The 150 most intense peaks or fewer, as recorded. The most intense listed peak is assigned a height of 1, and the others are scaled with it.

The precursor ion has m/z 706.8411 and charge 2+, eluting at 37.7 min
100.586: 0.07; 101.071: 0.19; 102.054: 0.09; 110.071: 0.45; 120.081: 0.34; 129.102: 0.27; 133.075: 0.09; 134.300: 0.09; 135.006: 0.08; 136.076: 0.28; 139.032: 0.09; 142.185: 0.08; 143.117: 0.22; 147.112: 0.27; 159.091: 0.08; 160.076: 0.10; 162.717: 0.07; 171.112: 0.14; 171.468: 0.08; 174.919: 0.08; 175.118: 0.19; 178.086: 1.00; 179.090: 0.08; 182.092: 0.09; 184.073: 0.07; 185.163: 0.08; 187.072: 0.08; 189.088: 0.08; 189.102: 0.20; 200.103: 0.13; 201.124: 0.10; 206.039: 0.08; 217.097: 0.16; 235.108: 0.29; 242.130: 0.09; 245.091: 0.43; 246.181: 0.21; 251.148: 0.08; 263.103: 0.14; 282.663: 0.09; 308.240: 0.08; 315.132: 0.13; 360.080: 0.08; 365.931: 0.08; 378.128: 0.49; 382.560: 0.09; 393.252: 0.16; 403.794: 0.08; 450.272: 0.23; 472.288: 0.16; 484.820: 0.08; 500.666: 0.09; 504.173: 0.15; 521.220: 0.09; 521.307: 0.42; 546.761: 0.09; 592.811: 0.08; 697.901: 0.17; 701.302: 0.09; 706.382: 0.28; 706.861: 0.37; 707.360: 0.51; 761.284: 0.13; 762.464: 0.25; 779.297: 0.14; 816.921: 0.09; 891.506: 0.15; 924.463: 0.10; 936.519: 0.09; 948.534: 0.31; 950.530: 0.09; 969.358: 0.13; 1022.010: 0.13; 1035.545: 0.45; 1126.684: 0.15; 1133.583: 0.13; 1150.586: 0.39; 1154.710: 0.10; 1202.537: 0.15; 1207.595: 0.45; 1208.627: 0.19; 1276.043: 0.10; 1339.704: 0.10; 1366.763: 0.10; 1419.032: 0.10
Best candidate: [Acetyl]-YGDSGEQIAGFVK - 99%
Modifications: acetylation on the N-terminus | Molecular formula: C63H93N15O22 | Calculated mass: 1411.6620 Da | Cleavages seen: 12 of 12 | Stretches of unproven order: none
Ions assigned: 101.071 [Imm-Q]; 102.054 [Imm-E]; 120.081 [Imm-F]; 129.102 [y1-H2O]; 136.076 [Imm-Y]; 147.112 [y1]; 178.086 [a1]; 179.090 [a1 iso1]; 187.072 [int GE]; 235.108 [a2]; 245.091 [b2-H2O]; 246.181 [y2]; 263.103 [b2]; 315.132 [int GEQ]; 378.128 [b3]; 393.252 [y3]; 450.272 [y4]; 504.173 [b5-H2O]; 521.307 [y5]; 761.284 [b7-H2O]; 762.464 [y7]; 779.297 [b7]; 891.506 [y8]; 948.534 [y9]; 1035.545 [y10]; 1150.586 [y11]; 1207.595 [y12]

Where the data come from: Taxon: Homo sapiens. For digestion, trypsin was used. Fragmentation technique: HCD.